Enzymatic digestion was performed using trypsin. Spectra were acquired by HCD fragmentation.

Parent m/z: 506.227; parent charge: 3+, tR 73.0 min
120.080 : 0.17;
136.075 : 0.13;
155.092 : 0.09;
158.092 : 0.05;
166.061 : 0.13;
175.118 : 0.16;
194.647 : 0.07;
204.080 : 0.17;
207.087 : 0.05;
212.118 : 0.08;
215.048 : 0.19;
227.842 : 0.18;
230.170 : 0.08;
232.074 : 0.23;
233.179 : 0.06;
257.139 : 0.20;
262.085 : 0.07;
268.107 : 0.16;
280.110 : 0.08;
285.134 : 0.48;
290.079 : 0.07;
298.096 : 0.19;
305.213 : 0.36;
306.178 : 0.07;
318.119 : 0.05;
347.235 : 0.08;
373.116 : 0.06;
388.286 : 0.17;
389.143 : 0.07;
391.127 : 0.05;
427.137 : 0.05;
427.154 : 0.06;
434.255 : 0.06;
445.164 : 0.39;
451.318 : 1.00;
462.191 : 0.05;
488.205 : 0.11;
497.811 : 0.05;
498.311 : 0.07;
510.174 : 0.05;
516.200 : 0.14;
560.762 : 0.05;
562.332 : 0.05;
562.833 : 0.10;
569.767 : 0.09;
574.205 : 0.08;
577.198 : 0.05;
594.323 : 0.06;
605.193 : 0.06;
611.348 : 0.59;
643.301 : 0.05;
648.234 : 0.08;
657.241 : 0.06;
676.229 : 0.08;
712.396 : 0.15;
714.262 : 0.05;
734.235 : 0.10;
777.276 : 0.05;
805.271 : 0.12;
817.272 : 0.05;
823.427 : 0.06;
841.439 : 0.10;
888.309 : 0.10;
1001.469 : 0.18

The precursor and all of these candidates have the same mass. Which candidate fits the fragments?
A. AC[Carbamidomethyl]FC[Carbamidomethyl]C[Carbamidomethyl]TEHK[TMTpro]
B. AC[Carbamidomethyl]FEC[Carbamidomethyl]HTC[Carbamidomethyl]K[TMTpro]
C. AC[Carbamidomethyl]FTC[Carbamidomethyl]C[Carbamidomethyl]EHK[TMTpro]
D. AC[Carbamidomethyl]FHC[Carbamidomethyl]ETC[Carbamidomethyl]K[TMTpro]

Choose D, AC[Carbamidomethyl]FHC[Carbamidomethyl]ETC[Carbamidomethyl]K[TMTpro]. b and y ions with a match: 4 for A, 8 for B, 4 for C and 12 for D.

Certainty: secure, 99%
Matched peaks: imm(F) (120.080), a2 (204.080), b2 (232.074), internal FH-CO (257.139), internal TC[Carbamidomethyl] (262.085), internal FH (285.134), internal C[Carbamidomethyl]E (290.079), internal HC[Carbamidomethyl] (298.096), cleaved tag (305.213), y2 2+ (306.178), internal C[Carbamidomethyl]ET-H2O (373.116), internal C[Carbamidomethyl]ET (391.127), internal HC[Carbamidomethyl]E (427.137), internal C[Carbamidomethyl]FH (445.164), y1 (451.318), a4 (488.205), b4 (516.200), y6-H2O 2+ (560.762), y6 2+ (569.767), internal FHC[Carbamidomethyl]E (574.205), y2-NH3 (594.323), internal C[Carbamidomethyl]FHC[Carbamidomethyl] (605.193), y2 (611.348), y7 2+ (643.301), a5 (648.234), b5 (676.229), y3 (712.396), a6 (777.276), b6 (805.271), y4-H2O (823.427), y4 (841.439), b7-H2O (888.309), y5 (1001.469)